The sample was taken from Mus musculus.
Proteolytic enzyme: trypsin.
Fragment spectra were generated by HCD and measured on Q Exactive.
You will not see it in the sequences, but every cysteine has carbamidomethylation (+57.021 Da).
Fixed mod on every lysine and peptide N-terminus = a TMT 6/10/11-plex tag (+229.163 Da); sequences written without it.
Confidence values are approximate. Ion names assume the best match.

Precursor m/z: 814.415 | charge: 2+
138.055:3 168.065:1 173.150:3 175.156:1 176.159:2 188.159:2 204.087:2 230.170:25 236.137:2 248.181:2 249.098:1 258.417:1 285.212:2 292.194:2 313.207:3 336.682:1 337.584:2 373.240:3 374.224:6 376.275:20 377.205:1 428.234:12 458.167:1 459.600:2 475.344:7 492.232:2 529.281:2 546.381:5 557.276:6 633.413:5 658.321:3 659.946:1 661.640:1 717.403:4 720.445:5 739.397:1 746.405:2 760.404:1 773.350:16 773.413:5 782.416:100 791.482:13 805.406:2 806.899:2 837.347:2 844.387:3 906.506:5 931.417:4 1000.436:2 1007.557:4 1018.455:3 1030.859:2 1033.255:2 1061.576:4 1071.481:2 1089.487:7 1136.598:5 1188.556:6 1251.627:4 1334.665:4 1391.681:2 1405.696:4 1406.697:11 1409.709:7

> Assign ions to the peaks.
230.170 is cleaved tag, 376.275 is y1, 377.205 is b1, 428.234 is b2-CH4SO, 475.344 is y2, 492.232 is b2, 546.381 is y3, 557.276 is b3-CH4SO, 633.413 is y4, 658.321 is b4-CH4SO, 720.445 is y5, 773.350 is b5-CH4SO, 782.416 is precursor-CH4SO(2+), 791.482 is y6, 805.406 is precursor-H2O(2+), 837.347 is b5, 844.387 is b6-CH4SO, 906.506 is y7, 931.417 is b7-CH4SO, 1007.557 is y8, 1018.455 is b8-CH4SO, 1089.487 is b9-CH4SO, 1136.598 is y9, 1188.556 is b10-CH4SO, 1251.627 is y10

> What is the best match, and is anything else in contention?
M[Oxidation]DETDASSAVK
Match confidence: firm, 99%